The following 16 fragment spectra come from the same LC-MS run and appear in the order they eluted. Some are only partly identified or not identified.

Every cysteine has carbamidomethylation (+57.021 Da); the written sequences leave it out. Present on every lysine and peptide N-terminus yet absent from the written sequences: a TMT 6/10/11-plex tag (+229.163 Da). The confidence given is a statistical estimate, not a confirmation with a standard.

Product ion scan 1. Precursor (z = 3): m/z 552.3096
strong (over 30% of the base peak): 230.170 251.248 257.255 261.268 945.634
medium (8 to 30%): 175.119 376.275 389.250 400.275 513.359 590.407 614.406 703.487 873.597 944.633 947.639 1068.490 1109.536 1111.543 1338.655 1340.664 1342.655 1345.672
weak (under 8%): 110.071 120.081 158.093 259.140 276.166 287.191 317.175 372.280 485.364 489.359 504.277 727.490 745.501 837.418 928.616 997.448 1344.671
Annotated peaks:
  175.119 y1
  276.166 y2
  389.250 y3
  504.277 y4
  837.418 y6
  997.448 y7
  1068.490 y8
  158.093 y1-NH3
  259.140 y2-NH3
  120.081 imm. F
  230.170 tag ion
Candidate sequences:
* KACFWDLTR - 0.90
Mods: only the fixed ones | Precursor error: +0.2 ppm | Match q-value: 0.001 | Precursor neutral mass: 1653.907 Da

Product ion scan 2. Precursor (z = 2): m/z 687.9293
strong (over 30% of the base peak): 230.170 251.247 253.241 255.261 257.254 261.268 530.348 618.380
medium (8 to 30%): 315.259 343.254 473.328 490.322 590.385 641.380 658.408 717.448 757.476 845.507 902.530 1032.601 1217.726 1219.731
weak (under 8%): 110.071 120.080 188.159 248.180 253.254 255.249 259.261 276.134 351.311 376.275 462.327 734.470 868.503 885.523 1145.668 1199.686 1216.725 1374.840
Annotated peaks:
  376.275 y1
  473.328 y2
  530.348 y3
  658.408 y4
  757.476 y5
  1032.601 y7
  343.254 b1
  490.322 b2
  618.380 b3
  717.448 b4
  845.507 b5
  902.530 b6
  641.380 y4-NH3
  868.503 y6-NH3
  315.259 a1
  462.327 a2
  590.385 a3
  1374.840 precursor
  120.080 imm. F
  230.170 tag ion
Candidate sequences:
* LFQVQGPK - 0.99
Mods: only the fixed ones | Precursor error: +0.3 ppm | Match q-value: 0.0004 | Precursor neutral mass: 1373.844 Da

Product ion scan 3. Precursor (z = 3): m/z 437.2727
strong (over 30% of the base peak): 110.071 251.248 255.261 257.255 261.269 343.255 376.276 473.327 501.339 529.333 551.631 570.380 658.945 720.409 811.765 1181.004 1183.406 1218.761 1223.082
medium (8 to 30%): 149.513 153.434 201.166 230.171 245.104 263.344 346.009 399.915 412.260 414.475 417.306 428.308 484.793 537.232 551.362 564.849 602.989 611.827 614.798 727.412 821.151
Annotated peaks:
  376.276 y1
  473.327 y2
  570.380 y3
  343.255 b1
  529.333 b2
  501.339 a2
  230.171 tag ion
Candidate sequences:
* LWPNPPK - 0.75
* another sequence or form - 0.25
Precursor neutral mass: 1308.796 Da

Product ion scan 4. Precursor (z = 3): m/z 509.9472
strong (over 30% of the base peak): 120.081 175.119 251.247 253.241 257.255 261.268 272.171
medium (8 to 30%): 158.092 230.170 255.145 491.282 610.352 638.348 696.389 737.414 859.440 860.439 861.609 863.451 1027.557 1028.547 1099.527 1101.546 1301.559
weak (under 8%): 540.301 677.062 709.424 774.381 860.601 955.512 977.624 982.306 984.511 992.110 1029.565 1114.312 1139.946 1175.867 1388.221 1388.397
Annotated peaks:
  175.119 y1
  272.171 y2
  491.282 b3
  638.348 b4
  737.414 b5
  158.092 y1-NH3
  255.145 y2-NH3
  774.381 y6-NH3
  610.352 a4
  709.424 a5
  120.081 imm. F
  230.170 tag ion
Candidate sequences:
* GFGFVTFRDPR - 0.90
Mods: only the fixed ones | Precursor error: +0.1 ppm | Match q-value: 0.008 | Precursor neutral mass: 1526.820 Da

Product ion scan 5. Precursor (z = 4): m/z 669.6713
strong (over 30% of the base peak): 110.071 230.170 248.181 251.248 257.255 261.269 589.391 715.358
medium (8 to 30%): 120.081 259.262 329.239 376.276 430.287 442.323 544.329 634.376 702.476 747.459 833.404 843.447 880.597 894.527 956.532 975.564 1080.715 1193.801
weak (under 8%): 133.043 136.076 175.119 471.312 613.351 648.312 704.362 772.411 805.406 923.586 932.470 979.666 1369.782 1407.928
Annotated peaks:
  376.276 y1
  880.597 y3
  979.666 y4
  1080.715 y5
  1193.801 y6
  1407.928 y8
  715.358 b5
  1369.782 b9
  120.081 imm. F
  230.170 tag ion
Candidate sequences:
* GNQADKPVTLITVFKK - 0.90
Mods: only the fixed ones | Precursor error: +0.1 ppm | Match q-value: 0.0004 | Precursor neutral mass: 2674.656 Da

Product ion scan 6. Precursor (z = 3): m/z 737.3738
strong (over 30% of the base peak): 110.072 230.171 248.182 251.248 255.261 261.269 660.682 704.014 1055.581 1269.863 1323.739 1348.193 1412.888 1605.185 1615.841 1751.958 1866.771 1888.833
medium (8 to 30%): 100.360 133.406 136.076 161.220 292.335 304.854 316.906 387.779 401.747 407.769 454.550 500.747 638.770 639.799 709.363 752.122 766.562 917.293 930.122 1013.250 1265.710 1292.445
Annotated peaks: no ion series assigned
Candidate sequences: none found
Precursor neutral mass: 2209.100 Da

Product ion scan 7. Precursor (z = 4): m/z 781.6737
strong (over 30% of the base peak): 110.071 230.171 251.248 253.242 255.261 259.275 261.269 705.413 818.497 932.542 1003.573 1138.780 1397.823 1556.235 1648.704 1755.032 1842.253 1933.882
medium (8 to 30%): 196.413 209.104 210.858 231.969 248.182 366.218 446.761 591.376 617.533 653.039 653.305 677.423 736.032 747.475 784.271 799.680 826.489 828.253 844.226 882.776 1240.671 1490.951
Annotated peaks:
  826.489 y7
  705.413 b5
  818.497 b6
  932.542 b7
  1003.573 b8
  110.071 imm. H
  230.171 tag ion
Candidate sequences:
* SLFGAINAHAMTNALSPESRPWVVLGR - 0.60
* another sequence or form - 0.40
Precursor neutral mass: 3122.666 Da

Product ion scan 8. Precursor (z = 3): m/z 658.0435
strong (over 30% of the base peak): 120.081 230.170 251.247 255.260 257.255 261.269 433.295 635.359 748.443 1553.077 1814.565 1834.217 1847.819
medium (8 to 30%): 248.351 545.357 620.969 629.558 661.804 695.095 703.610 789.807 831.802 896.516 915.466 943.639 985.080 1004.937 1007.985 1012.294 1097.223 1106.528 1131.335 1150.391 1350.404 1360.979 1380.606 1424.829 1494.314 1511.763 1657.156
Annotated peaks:
  433.295 y2
  635.359 b3
  748.443 b4
  120.081 imm. F
  230.170 tag ion
Candidate sequences:
* YIELFLNSTQTGK - 0.90
Mods: only the fixed ones | Precursor error: +0.2 ppm | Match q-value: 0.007 | Precursor neutral mass: 1971.109 Da

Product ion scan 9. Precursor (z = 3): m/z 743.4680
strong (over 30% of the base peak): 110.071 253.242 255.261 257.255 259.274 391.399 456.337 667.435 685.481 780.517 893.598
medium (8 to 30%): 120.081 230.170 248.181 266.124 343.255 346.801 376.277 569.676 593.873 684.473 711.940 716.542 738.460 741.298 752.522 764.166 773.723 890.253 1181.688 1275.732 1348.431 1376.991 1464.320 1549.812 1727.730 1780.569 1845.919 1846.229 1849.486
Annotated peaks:
  376.277 y1
  685.481 y4
  343.255 b1
  456.337 b2
  667.435 b4
  780.517 b5
  893.598 b6
  752.522 a5
  266.124 internal-HQ
  110.071 imm. H
  230.170 tag ion
Candidate sequences:
* ILPNILHQIGNTPLVK - 0.90
Mods: only the fixed ones | Precursor error: -0.0 ppm | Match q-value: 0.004 | Precursor neutral mass: 2227.382 Da

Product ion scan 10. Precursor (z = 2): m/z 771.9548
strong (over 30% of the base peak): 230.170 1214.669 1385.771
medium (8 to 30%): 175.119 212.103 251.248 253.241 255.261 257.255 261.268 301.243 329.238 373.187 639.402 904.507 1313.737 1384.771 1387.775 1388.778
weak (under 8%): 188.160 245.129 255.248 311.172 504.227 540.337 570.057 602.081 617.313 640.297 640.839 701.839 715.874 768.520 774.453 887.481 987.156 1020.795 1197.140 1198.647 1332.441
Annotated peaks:
  175.119 y1
  904.507 y7
  1214.669 y10
  329.238 b1
  540.337 b3
  639.402 b4
  887.481 y7-NH3
  301.243 a1
  311.172 internal-PNV
  373.187 internal-PFQ
  504.227 internal-PFQM
  617.313 internal-PFQML
  230.170 tag ion
Candidate sequences:
* VPNVPFQMLLR - 0.50
* another sequence or form - 0.50
Precursor neutral mass: 1541.895 Da

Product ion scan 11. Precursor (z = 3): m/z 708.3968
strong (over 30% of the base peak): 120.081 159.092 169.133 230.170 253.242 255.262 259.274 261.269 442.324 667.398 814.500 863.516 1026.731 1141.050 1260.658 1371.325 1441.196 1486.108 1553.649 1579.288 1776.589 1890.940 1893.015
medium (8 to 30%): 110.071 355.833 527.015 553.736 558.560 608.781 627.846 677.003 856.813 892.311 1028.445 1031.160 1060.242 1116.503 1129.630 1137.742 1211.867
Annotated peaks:
  667.398 y3
  863.516 y5
  442.324 b2
  814.500 b6
  1129.630 b8
  1260.658 b9
  120.081 imm. F
  159.092 imm. W
  230.170 tag ion
Candidate sequences:
* IVPFAGWEMPVQYK - 0.90
Mods: only the fixed ones | Precursor error: -0.2 ppm | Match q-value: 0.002 | Precursor neutral mass: 2122.169 Da

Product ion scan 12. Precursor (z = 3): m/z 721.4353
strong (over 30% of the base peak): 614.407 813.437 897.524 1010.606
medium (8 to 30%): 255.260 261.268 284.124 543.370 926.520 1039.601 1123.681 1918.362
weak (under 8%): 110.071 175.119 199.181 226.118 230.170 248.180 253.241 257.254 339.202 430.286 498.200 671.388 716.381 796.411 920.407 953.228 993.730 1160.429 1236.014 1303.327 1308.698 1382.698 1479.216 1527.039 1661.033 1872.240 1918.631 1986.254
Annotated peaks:
  175.119 y1
  716.381 y6
  813.437 y7
  926.520 y8
  1039.601 y9
  430.286 b2
  543.370 b3
  614.407 b4
  897.524 b7
  1010.606 b8
  1123.681 b9
  796.411 y7-NH3
  226.118 internal-PAG
  284.124 internal-PAD
  339.202 internal-LPAG
  110.071 imm. H
  230.170 tag ion
Candidate sequences:
* ISLAPADLLILPAGIYHR - 0.99
Mods: only the fixed ones | Precursor error: +0.7 ppm | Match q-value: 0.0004 | Precursor neutral mass: 2161.284 Da

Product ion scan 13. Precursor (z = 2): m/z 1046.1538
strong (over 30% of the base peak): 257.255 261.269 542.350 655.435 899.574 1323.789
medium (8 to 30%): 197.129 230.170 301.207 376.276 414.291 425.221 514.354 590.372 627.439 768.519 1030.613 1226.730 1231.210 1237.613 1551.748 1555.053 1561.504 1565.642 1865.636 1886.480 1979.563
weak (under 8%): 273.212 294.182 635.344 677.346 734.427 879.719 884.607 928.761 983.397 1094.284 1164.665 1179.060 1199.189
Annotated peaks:
  376.276 y1
  590.372 y3
  899.574 y6
  1030.613 y7
  1226.730 y9
  1323.789 y10
  301.207 b1
  414.291 b2
  542.350 b3
  655.435 b4
  768.519 b5
  273.212 a1
  514.354 a3
  627.439 a4
  197.129 internal-PV
  294.182 internal-PPV
  425.221 internal-PPVM
  230.170 tag ion
Candidate sequences:
* AIQIIPPVMPVIVDK - 0.99
Mods: only the fixed ones | Precursor error: -0.6 ppm | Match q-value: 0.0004 | Precursor neutral mass: 2090.293 Da

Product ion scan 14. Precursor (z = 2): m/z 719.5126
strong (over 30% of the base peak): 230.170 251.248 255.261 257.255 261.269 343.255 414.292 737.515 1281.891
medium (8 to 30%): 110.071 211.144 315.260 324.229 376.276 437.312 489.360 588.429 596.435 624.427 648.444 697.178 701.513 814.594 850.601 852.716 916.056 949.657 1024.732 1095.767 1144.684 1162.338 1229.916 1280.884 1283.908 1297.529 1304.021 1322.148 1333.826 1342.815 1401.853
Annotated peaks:
  376.276 y1
  489.360 y2
  588.429 y3
  701.513 y4
  814.594 y5
  1024.732 y7
  1095.767 y8
  343.255 b1
  414.292 b2
  624.427 b4
  737.515 b5
  850.601 b6
  949.657 b7
  315.260 a1
  596.435 a4
  324.229 internal-PIL
  437.312 internal-PILL
  230.170 tag ion
Candidate sequences:
* LAPILLVLK - 0.99
Mods: only the fixed ones | Precursor error: +0.4 ppm | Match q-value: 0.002 | Precursor neutral mass: 1437.011 Da

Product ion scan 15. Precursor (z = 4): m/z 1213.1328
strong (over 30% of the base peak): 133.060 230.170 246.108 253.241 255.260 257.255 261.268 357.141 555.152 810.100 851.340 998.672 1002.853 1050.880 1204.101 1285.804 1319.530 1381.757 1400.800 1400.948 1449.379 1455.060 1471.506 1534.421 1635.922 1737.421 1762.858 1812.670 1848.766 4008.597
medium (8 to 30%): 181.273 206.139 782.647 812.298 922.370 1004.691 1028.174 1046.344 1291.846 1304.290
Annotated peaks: no ion series assigned
Candidate sequences: none found
Precursor neutral mass: 4848.502 Da

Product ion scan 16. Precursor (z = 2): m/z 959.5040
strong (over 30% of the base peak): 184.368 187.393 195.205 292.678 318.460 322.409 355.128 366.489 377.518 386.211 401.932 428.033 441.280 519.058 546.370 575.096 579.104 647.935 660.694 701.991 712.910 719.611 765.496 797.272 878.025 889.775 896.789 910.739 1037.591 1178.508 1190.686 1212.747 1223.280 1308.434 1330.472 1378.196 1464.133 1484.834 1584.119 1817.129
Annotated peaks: no ion series assigned
Candidate sequences: unknown
Precursor neutral mass: 1916.993 Da

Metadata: Sample organism: Mytilus galloprovincialis. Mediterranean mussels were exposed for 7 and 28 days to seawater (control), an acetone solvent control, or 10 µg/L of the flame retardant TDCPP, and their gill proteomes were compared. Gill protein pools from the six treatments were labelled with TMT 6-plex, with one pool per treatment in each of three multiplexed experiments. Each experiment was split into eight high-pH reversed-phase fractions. Conditions of this sample: run type: fraction series; material: gills; mixed conditions: control, solvent control (acetone) and TDCPP 10 µg/L at 7 and 28 days; extract: high pH reversed-phase peptide fraction; fraction: fraction 8. Digested with trypsin. Instrument for these spectra: LTQ Orbitrap Elite.